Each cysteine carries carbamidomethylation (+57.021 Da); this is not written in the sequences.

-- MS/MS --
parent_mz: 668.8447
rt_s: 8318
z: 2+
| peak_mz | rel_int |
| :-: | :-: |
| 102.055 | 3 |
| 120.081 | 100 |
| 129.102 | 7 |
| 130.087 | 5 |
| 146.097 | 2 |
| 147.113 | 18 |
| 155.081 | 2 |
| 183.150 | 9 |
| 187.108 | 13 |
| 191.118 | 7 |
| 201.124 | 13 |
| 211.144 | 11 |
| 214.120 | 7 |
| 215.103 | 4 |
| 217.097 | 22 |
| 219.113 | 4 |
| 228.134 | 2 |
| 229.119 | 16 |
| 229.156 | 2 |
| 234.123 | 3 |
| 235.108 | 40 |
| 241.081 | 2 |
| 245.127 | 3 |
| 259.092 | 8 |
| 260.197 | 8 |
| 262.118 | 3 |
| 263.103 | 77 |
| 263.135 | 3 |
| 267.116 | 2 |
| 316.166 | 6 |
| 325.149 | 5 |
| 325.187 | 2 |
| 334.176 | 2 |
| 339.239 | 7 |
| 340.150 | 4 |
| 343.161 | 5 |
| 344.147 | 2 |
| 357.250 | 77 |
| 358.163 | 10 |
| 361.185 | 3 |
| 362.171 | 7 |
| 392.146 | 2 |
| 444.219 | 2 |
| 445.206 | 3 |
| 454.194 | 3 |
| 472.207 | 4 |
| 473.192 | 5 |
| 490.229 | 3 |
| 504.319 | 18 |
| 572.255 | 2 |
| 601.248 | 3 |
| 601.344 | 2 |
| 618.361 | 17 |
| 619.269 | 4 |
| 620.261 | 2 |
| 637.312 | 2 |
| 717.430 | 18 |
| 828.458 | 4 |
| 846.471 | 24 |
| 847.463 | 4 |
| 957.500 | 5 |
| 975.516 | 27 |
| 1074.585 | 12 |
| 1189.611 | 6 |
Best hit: FDVEEVNFPLK (confidence 99%)
PTMs: none
Theoretical neutral mass: 1335.6711 Da
Precursor mass error: +2.8 ppm
Explained intensity: 88%
Bonds covered: 10 of 10
Protein match: Sodium/potassium-transporting ATPase subunit alpha (eat-6, Q27461)
Position in protein: 544-554
Measured neutral mass: 1335.675 Da
Order taken from the database: none
Ion assignments:
| m/z | ion |
|---|---|
| 147.113 | y1+ |
| 260.197 | y2+ |
| 357.250 | y3+ |
| 504.319 | y4+ |
| 618.361 | y5+ |
| 717.430 | y6+ |
| 846.471 | y7+ |
| 975.516 | y8+ |
| 1074.585 | y9+ |
| 1189.611 | y10+ |
| 263.103 | b2+ |
| 362.171 | b3+ |
| 620.261 | b5+ |
| 129.102 | y1-H2O+ |
| 130.087 | y1-NH3+ |
| 339.239 | y3-H2O+ |
| 828.458 | y7-H2O+ |
| 957.500 | y8-H2O+ |
| 235.108 | a2+ |
| 334.176 | a3+ |
| 183.150 | internal PL-CO |
| 187.108 | internal DV-CO |
| 201.124 | internal VE-CO |
| 211.144 | internal PL |
| 214.120 | internal VN |
| 215.103 | internal DV |
| 229.119 | internal VE |
| 234.123 | internal NF-CO |
| 241.081 | internal EE-H2O |
| 245.127 | internal FP |
| 259.092 | internal EE |
| 262.118 | internal NF |
| 325.149 | internal EVN-H2O |
| 340.150 | internal VEE-H2O |
| 343.161 | internal EVN |
| 344.147 | internal DVE |
| 358.163 | internal VEE |
| 361.185 | internal VNF |
| 472.207 | internal EEVN |
| 473.192 | internal DVEE |
| 490.229 | internal EVNF |
| 102.055 | E immonium |
| 120.081 | F immonium |

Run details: Species listed for the study: Caenorhabditis elegans and Homo sapiens. Proteins were cut into peptides with trypsin. The peptide ions were fragmented by HCD; the mass spectrometer was Q Exactive HF.